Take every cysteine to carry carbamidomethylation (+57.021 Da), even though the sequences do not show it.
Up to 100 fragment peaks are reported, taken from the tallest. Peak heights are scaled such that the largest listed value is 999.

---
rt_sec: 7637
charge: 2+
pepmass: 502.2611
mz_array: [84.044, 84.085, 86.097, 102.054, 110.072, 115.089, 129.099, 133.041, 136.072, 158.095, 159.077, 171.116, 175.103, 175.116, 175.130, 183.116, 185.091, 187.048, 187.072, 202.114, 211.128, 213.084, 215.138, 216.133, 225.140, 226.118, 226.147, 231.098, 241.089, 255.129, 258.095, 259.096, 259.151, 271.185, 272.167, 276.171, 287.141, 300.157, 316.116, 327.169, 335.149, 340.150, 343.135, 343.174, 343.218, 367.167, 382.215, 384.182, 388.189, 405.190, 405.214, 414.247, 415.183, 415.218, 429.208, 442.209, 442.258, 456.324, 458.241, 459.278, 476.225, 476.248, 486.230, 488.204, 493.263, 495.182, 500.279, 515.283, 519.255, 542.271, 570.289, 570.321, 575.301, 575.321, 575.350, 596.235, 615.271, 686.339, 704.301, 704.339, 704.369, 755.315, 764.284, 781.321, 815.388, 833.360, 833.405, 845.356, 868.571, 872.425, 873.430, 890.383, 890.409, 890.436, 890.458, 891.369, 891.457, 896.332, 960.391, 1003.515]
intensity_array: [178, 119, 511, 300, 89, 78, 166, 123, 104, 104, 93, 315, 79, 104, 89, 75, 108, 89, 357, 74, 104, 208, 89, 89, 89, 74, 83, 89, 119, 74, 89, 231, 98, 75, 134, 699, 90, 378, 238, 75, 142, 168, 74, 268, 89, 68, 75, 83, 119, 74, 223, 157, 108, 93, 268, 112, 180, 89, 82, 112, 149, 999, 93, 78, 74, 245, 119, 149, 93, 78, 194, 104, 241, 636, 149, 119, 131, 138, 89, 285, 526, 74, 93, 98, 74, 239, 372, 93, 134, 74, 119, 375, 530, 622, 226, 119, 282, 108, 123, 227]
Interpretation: LGEEVAETR
Assignment confidence: confident, 99%
Chemical formula: C41H70N12O17; Error: +9.4 ppm; Share of listed intensity explained: 43%; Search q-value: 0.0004; Precursor neutral mass: 1002.508 Da; Order not shown by the fragments: none
Marked peaks: 84.044 [immonium E-H2O], 86.097 [immonium L/I], 102.054 [immonium E], 158.095 [y1-NH3], 171.116 [b2], 175.116 [y1], 259.151 [y2-NH3], 272.167 [a3], 276.171 [y2], 300.157 [b3], 316.116 [GEE internal], 388.189 [y3-NH3], 405.214 [y3], 415.183 [GEEV internal], 429.208 [b4], 458.241 [y4-H2O], 476.248 [y4], 493.263 [prec-H2O++], 575.321 [y5], 686.339 [y6-H2O], 704.369 [y6], 815.388 [y7-H2O], 833.405 [y7], 872.425 [y8-H2O], 873.430 [y8-NH3], 890.409 [y8], 1003.515 [prec]

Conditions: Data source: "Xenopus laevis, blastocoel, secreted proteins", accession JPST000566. Sample origin: Xenopus laevis. The digestion used trypsin.